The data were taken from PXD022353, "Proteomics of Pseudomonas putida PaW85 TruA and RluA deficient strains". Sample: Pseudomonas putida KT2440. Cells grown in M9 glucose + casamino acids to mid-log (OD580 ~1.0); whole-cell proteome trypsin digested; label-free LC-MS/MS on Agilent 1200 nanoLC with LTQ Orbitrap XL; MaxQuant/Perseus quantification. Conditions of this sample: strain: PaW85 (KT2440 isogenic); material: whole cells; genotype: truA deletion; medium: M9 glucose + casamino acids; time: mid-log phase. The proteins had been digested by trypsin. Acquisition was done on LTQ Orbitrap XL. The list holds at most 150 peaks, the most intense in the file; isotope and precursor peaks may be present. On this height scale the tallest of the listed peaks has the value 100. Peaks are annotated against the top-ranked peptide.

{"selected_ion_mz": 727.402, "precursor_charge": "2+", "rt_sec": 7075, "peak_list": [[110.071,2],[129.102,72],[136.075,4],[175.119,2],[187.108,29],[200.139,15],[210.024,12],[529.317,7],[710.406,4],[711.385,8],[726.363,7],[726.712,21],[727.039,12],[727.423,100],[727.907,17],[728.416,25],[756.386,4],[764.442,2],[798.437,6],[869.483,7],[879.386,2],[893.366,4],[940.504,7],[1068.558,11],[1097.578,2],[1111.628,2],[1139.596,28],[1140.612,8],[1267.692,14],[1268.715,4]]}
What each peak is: 187.108 (y2), 200.139 (int. AK), 756.386 (b6), 940.504 (b8), 1068.558 (b9), 1139.596 (b10), 1267.692 (b11)
Candidates: {"ERLEEVIAQAKPA": 0.99}
Monoisotopic mass: 1452.7936 Da; Source protein: endopeptidase La (PP_0680, Q88Q18); Location: 800-812; Neutral mass: 1452.789 Da; Residues the ladder does not order: E1-V6, I7-A8, P12-A13